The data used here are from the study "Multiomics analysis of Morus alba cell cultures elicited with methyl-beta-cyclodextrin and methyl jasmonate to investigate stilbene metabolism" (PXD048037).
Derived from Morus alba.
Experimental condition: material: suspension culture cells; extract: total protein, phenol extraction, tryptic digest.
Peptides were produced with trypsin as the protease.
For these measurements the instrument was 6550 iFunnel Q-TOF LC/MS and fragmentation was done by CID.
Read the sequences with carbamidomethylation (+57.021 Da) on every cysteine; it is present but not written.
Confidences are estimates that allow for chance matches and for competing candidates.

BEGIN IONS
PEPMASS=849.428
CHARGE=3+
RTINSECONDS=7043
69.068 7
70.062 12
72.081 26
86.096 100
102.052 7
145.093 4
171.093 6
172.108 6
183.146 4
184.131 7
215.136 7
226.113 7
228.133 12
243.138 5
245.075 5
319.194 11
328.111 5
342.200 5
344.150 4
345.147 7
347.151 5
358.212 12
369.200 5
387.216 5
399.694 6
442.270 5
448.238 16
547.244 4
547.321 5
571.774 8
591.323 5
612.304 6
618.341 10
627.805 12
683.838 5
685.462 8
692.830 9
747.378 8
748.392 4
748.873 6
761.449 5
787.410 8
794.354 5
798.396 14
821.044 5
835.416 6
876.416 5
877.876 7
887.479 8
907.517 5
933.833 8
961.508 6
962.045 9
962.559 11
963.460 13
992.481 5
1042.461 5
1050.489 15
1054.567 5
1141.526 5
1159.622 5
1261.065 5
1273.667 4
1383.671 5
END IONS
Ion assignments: 319.194 is y3 +TAK, 448.238 is y4 +E, 618.341 is y6 +AV, 747.378 is y7 +E, 876.416 is y8 +E, 963.460 is y9 +S, 1050.489 is y10 +S, 228.133 is b2 +NL, 798.396 is b7, 1042.461 is b9 +DE, 1141.526 is b10 +V, 1383.671 is b12 +IE, 245.075 is internal DE, 342.200 is internal EVI, 72.081 is V immonium, 86.096 is L/I immonium
Assignment: NLDQDIVDEVIEISSEEAVETAK, 0.90
Modified residues: none | Molecular formula: C107H176N26O45 | Calculated mass: 2545.2283 Da | Backbone bonds with an ion: 12 of 22 | Observed mass: 2545.262 Da | Residues whose order the peaks leave open: N1-L2, D3-V7, D8-E9, I11-E12, A18-V19, T21-K23